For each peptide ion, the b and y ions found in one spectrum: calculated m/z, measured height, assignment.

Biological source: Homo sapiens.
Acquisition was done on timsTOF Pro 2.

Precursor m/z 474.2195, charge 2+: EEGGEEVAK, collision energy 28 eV
218.150 (380) "y2"
259.092 (178) "b2"
316.114 (589) "b3"
317.218 (274) "y3"
373.135 (285) "b4"
446.261 (345) "y4"
575.304 (357) "y5"
631.221 (339) "b6"
632.325 (529) "y6"
689.346 (999) "y7"
801.326 (220) "b8"
818.389 (244) "y8"

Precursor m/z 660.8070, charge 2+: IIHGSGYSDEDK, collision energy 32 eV
364.234 (709) "b3"
391.182 (886) "y3"
421.256 (935) "b4"
508.288 (725) "b5"
565.309 (838) "b6"
756.305 (999) "y6"
813.326 (822) "y7"
900.358 (660) "y8"
930.432 (532) "b9"
957.380 (354) "y9"
1059.474 (693) "b10"
1094.438 (548) "y10"
1174.501 (435) "b11"

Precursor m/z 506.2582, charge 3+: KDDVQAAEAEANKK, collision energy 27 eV
244.129 (51) "b2"
275.208 (33) "y2"
293.645 (84) "b5^2"
295.169 (39) "y5^2"
329.164 (72) "b6^2"
330.687 (78) "y6^2"
359.156 (98) "b3"
364.682 (162) "b7^2"
389.251 (120) "y3"
395.209 (74) "y7^2"
429.204 (48) "b8^2"
430.727 (83) "y8^2"
458.225 (273) "b4"
460.288 (274) "y4"
464.722 (33) "b9^2"
466.246 (48) "y9^2"
529.243 (28) "b10^2"
530.275 (81) "y10^2"
564.762 (25) "b11^2"
579.809 (27) "y11^2"
586.283 (415) "b5"
589.330 (412) "y5"
637.323 (34) "y12^2"
657.320 (810) "b6"
660.367 (999) "y6"
685.831 (41) "b13^2"
694.836 (122) "y13^2"
728.357 (352) "b7"
789.410 (793) "y7"
857.400 (274) "b8"
860.447 (246) "y8"
928.437 (59) "b9"
931.484 (232) "y9"
1057.480 (27) "b10"
1059.543 (47) "y10"
1128.517 (24) "b11"
1242.560 (9) "b12"

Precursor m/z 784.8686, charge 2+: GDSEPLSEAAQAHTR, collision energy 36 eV
389.130 (999) "b4"
484.263 (592) "y4"
486.183 (381) "b5"
599.267 (697) "b6"
612.321 (289) "y5"
683.358 (907) "y6"
686.299 (776) "b7"
754.395 (946) "y7"
815.342 (486) "b8"
883.438 (592) "y8"
957.416 (670) "b10"
970.470 (920) "y9"
1083.554 (460) "y10"
1180.607 (302) "y11"
1293.571 (434) "b13"
1309.650 (145) "y12"

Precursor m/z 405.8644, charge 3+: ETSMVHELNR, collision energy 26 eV
289.162 (419) "y2"
334.677 (590) "y5^2"
384.212 (483) "y6^2"
402.246 (351) "y3"
449.732 (429) "y7^2"
493.248 (297) "y8^2"
531.289 (941) "y4"
543.772 (213) "y9^2"
668.347 (999) "y5"
685.297 (216) "b6"
767.416 (370) "y6"
985.488 (187) "y8"

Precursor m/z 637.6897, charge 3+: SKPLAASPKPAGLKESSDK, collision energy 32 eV
216.134 (156) "b2"
313.187 (188) "b3"
436.204 (250) "y4"
497.308 (176) "b5"
516.272 (336) "y10^2"
553.322 (319) "b12^2"
565.246 (180) "y5"
568.345 (279) "b6"
628.846 (242) "y12^2"
655.377 (254) "b7"
672.362 (225) "y13^2"
693.341 (172) "y6"
707.880 (332) "y14^2"
743.399 (430) "y15^2"
799.941 (156) "y16^2"
806.425 (41) "y7"
848.467 (999) "y17^2"
863.447 (459) "y8"
880.525 (106) "b9"
934.484 (45) "y9"
1031.537 (86) "y10"
1256.684 (94) "y12"

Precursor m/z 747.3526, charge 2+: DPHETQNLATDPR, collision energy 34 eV
272.172 (999) "y2"
350.146 (774) "b3"
559.283 (569) "y5"
580.236 (226) "b5"
672.367 (634) "y6"
708.295 (494) "b6"
786.410 (644) "y7"
914.469 (698) "y8"
935.422 (398) "b8"
1015.517 (698) "y9"
1107.506 (107) "b10"
1222.533 (559) "b11"

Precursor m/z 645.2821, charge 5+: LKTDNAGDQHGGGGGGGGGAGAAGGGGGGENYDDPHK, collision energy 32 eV
284.172 (339) "y2"
381.224 (513) "y3"
458.261 (643) "b4"
496.251 (495) "y4"
566.239 (999) "y10^2"
594.749 (791) "y11^2"
611.278 (217) "y5"
623.260 (721) "y12^2"
651.771 (547) "y13^2"
654.800 (782) "b14^2"
680.282 (460) "y14^2"
683.311 (521) "b15^2"
711.821 (452) "b16^2"
715.800 (990) "y15^2"
740.332 (287) "b17^2"
768.843 (460) "b18^2"
774.342 (426) "y6"
779.829 (321) "y17^2"
797.354 (625) "b19^2"
815.348 (217) "y18^2"
832.872 (947) "b20^2"
861.383 (799) "b21^2"
888.385 (408) "y7"
896.901 (469) "b22^2"
1017.427 (261) "y8"
1131.470 (252) "y10"